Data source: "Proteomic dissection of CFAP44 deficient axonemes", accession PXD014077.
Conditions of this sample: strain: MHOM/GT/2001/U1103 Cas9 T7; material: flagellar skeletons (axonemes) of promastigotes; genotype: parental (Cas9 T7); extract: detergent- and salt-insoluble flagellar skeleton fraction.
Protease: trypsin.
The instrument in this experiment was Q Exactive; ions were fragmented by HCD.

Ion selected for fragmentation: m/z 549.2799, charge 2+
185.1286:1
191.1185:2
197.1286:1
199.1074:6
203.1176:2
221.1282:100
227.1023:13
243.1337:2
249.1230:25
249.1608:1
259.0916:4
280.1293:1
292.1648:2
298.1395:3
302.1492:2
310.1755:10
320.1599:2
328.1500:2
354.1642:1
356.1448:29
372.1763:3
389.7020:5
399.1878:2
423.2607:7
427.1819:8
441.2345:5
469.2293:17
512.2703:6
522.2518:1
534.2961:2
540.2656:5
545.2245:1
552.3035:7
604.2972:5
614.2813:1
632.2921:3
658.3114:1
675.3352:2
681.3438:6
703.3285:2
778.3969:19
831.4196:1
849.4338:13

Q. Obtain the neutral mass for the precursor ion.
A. In daltons, 1096.545, from (m/z − 1.00728) × 2.

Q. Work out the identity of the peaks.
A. 310.1755 -> y2; 423.2607 -> y3; 552.3035 -> y4; 681.3438 -> y5; 778.3969 -> y6; 389.7020 -> y6(2+); 849.4338 -> y7; 249.1230 -> b2; 320.1599 -> b3; 534.2961 -> y4-18; 831.4196 -> y7-18; 302.1492 -> b3-18; 221.1282 -> a2; 292.1648 -> a3; 199.1074 -> int PE-28; 227.1023 -> int PE; 243.1337 -> int EL; 259.0916 -> int EE; 280.1293 -> int APE-18; 298.1395 -> int APE; 354.1642 -> int EEL-18; 356.1448 -> int PEE; 372.1763 -> int EEL; 427.1819 -> int APEE; 469.2293 -> int PEEL; 632.2921 -> int PEELY

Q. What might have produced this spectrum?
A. TFAPEELYK
Assignment confidence: 0.99

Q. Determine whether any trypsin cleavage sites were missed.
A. Zero missed sites.

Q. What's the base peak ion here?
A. m/z 221.1282 is due to a2, that is, the first 2 residues (TF), charge 1+, minus CO.

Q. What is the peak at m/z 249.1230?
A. Ion: b2. m/z: 249.1230. Corresponds to the first 2 residues (TF), charge 1+.

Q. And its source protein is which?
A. Uncharacterized protein (LMXM_06_0270, E9AKQ5), residues 156 to 164.